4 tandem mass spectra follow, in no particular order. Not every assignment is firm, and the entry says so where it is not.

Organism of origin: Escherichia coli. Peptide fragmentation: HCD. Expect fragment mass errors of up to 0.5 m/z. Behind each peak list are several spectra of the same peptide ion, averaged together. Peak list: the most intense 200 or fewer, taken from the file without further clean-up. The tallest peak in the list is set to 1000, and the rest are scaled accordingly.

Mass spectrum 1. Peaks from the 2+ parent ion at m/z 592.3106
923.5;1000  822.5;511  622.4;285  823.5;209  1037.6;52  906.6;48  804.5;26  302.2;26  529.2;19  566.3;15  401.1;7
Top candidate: M[Oxidation]LTLSGYQVR
How sure: 90%
Bond coverage: 3 of 9
Residues whose order the peaks leave open: M1-L2, L4-S5, G6-R10
Fragment ions: y5 622.4; y7 822.5; y8 923.5; y7-H2O 804.5; y8-NH3 906.6; y7 13C 823.5

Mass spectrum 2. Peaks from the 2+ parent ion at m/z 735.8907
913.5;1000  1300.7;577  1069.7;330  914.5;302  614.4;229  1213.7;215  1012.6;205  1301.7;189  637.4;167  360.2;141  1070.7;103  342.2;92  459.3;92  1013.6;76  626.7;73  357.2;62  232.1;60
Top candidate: AVSGSGVGELSSSSL[Label:13C(6)]K
How sure: 90%
Bond coverage: 6 of 15
Residues whose order the peaks leave open: A1-V2, G4-S5, G8-L10, S11-K16
Fragment ions: y6 614.4; y9 913.5; y10 1012.6; y11 1069.7; y13 1213.7; y14 1300.7; b6 459.3; y9 13C 914.5; y11 13C 1070.7; y14 13C 1301.7

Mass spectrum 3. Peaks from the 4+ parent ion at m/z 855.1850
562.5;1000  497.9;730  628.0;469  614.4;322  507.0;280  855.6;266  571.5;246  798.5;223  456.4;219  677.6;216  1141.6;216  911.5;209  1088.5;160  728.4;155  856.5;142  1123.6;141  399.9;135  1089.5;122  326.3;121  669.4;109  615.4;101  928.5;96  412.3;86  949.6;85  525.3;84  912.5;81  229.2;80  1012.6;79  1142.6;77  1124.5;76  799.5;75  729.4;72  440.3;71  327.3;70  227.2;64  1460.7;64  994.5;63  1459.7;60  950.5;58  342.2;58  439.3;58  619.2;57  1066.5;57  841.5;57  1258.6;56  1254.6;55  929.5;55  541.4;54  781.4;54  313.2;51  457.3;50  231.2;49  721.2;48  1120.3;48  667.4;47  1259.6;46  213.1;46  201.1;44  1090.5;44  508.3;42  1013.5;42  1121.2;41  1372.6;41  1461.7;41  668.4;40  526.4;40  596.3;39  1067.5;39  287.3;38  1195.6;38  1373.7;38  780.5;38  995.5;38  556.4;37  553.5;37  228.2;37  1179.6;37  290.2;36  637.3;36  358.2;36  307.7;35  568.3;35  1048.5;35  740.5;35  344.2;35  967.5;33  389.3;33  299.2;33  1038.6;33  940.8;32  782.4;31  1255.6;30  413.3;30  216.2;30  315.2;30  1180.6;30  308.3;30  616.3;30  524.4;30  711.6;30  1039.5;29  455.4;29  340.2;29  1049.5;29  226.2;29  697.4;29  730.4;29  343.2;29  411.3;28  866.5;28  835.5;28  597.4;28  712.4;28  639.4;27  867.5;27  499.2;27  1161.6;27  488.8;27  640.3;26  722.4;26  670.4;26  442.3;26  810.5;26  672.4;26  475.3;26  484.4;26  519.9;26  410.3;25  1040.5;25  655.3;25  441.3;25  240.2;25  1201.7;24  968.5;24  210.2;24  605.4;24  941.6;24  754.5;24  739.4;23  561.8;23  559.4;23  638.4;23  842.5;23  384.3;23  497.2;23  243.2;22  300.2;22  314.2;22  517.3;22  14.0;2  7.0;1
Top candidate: GTSVYFPSQVIPMLPEVLSNGLC[Carbamidomethyl]SLNPQVDR
How sure: 99%
Bond coverage: 17 of 30
Residues whose order the peaks leave open: G1-Y5, P7-Q9, P12-L14, P15-L18, N20-G21, D30-R31
Fragment ions: y2 290.2; y3 389.3; y4 517.3; y5 614.4; y6 728.4; y7 841.5; y8 928.5; y9 1088.5; y10 1201.7; y12 1372.6; y13 1459.7; y17++ 949.6; b5 508.3; b6 655.3; b9 967.5; b10 1066.5; b11 1179.6; y8-NH3 911.5; y5 13C 615.4; y6 13C 729.4; y7 13C 842.5; y8-NH3 13C 912.5; y8 13C 929.5; b9 13C 968.5; b10 13C 1067.5; y9 13C 1089.5; b11 13C 1180.6; y12 13C 1373.7; y13 13C 1460.7

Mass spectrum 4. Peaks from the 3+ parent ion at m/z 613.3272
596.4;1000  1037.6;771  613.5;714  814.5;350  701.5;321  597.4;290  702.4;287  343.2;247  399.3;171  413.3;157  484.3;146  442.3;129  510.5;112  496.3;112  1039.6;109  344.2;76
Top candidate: GESTEALLPNMVATSL[Label:13C(6)]AK
How sure: 60%
Lower-ranked matches: none of these 40%
Fragment ions: y6 596.4; y10 1037.6; y10-H2O++ 510.5; y6 13C 597.4